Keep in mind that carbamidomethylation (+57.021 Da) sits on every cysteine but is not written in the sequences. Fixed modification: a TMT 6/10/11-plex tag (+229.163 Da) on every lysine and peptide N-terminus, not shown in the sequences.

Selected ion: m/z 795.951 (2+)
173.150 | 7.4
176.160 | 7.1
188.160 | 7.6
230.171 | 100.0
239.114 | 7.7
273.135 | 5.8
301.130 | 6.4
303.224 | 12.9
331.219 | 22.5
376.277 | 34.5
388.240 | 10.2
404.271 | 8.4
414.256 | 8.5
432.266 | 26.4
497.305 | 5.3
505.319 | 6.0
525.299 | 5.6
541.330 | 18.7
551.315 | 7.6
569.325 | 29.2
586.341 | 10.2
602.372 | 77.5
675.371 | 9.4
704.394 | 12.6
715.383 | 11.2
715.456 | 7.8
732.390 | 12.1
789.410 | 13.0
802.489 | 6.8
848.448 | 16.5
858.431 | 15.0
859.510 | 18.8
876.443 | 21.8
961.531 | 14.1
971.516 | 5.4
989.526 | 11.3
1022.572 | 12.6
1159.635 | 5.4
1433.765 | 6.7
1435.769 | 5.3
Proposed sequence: TTHYGSLPQ[Deamidated]K
Posterior probability: 0.99
Chemical formula: C66[13C]8H117N15[15N]2O21
Intensity explained: 86%
Bond coverage: 9 of 9
Protein: Myelin basic protein (Mbp, P04370)
Protein positions: 196-205
Protein's organism: Mus musculus
Observed mass: 1589.887 Da
Residues the ladder does not order: none
What each peak is: 230.171 is whole tag; 239.114 is TH internal; 273.135 is HY-28 internal; 301.130 is HY internal; 303.224 is a1; 331.219 is b1; 376.277 is y1; 404.271 is a2; 414.256 is b2-18; 432.266 is b2; 505.319 is y2; 541.330 is a3; 551.315 is b3-18; 569.325 is b3; 602.372 is y3; 704.394 is a4; 715.456 is y4; 732.390 is b4; 789.410 is b5; 802.489 is y5; 848.448 is a6; 858.431 is b6-18; 859.510 is y6; 876.443 is b6; 961.531 is a7; 971.516 is b7-18; 989.526 is b7; 1022.572 is y7; 1159.635 is y8

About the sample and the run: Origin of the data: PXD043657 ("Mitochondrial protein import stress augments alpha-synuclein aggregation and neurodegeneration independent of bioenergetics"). Sample from Mus musculus. Sample conditions: material: spinal cord, Triton X-100 insoluble fraction; extract: 0.5% Triton X-100 insoluble fraction. Peptides were generated by digestion with trypsin. Spectrometer: Orbitrap Fusion Lumos.